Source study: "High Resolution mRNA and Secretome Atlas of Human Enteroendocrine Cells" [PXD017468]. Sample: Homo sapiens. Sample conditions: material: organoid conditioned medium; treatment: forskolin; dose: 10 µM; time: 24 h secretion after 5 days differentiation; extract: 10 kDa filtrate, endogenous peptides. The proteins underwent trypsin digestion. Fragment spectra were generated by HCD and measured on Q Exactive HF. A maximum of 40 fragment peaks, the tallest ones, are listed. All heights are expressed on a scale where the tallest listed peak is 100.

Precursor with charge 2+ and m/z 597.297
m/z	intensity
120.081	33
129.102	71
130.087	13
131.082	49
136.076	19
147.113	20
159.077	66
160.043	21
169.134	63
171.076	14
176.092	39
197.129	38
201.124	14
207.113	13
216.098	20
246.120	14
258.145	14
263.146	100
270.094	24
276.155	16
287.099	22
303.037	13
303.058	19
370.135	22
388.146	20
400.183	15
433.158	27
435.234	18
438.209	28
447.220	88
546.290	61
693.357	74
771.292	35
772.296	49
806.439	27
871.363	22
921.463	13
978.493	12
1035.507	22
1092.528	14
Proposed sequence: TGGGDLFVGNEK (confidence 0.99)
Bond coverage: 10 of 11
Measured neutral mass: 1192.579 Da
Termini: one end was not made by the enzyme
Annotated peaks: 120.08 = F immonium, 129.10 = y1-H2O, 130.09 = y1-NH3, 131.08 = a2, 147.11 = y1, 159.08 = b2, 216.10 = b3, 258.15 = y2-H2O, 276.16 = y2, 287.10 = internal-GGGD, 370.14 = b5-H2O, 388.15 = b5, 400.18 = internal-VGNE, 447.22 = y4, 546.29 = y5, 693.36 = y6, 806.44 = y7, 921.46 = y8, 978.49 = y9, 1035.51 = y10, 1092.53 = y11